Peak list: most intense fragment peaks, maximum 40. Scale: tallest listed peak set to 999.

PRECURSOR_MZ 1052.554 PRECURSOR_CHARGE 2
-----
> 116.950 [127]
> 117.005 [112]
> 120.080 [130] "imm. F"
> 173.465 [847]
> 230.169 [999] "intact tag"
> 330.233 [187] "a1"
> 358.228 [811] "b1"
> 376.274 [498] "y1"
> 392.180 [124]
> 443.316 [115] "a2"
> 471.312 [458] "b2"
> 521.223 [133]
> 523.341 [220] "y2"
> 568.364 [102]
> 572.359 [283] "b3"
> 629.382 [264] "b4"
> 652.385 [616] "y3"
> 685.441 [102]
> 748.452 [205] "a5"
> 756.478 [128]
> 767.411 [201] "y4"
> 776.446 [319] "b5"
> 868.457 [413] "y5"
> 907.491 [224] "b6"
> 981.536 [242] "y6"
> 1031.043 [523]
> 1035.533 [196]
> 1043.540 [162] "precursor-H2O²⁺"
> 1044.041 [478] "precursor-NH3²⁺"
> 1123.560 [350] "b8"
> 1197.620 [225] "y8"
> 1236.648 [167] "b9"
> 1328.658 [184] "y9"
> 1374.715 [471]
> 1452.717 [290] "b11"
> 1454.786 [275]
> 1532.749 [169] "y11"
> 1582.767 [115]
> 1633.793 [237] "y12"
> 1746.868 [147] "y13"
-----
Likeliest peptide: [+229.1629]-QITGFMSEITDEFK[+229.1629]
Confidence: high
Elemental formula: C89[13C]8H152N18[15N]2O29S
Theoretical neutral mass: 2103.0964 Da
Cleavages seen: 12 of 13
Protein match: Coatomer subunit gamma (CTHT_0012100, G0S125)
Position in protein: 380-393
Taxon: Chaetomium thermophilum
Observed mass: 2103.093 Da

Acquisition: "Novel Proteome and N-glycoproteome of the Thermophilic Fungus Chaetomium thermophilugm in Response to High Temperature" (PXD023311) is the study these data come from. The sample was taken from Thermochaetoides thermophila. Proteins were proteolysed with trypsin. For these measurements the instrument was Q Exactive Plus and fragmentation was done by HCD.